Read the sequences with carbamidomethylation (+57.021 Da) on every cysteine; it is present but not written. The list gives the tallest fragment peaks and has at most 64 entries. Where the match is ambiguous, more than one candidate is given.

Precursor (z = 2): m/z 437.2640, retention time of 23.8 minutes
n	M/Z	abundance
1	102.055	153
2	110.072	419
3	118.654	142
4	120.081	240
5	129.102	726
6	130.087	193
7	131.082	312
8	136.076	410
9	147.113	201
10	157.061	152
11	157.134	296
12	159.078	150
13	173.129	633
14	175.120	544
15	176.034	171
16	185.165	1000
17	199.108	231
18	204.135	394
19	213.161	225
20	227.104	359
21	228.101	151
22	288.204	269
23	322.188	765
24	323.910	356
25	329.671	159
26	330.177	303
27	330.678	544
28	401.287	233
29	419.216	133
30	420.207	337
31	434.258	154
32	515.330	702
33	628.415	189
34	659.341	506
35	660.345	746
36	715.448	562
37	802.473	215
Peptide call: ASSINIIR (0.99)
Modifications: none | Error: +6.3 ppm | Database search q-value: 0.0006 | Residues the ladder does not order: none
What each peak is: 515.330 -> y4, 715.448 -> y6, 175.120 -> y1, 131.082 -> a2, 288.204 -> y2, 401.287 -> y3, 802.473 -> y7, 628.415 -> y5, 228.101 -> b3-H2O, 159.078 -> b2

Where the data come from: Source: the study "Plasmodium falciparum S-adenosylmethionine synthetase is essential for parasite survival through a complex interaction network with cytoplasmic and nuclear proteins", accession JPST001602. Experimental condition: organism: Plasmodium falciparum; strain: NF54; extract: streptavidin pull-down of biotinylated proteins; method: nanoLC-MS/MS Orbitrap Exploris 480 DDA positive mode. The sample was digested using trypsin. Fragment ions were generated by HCD.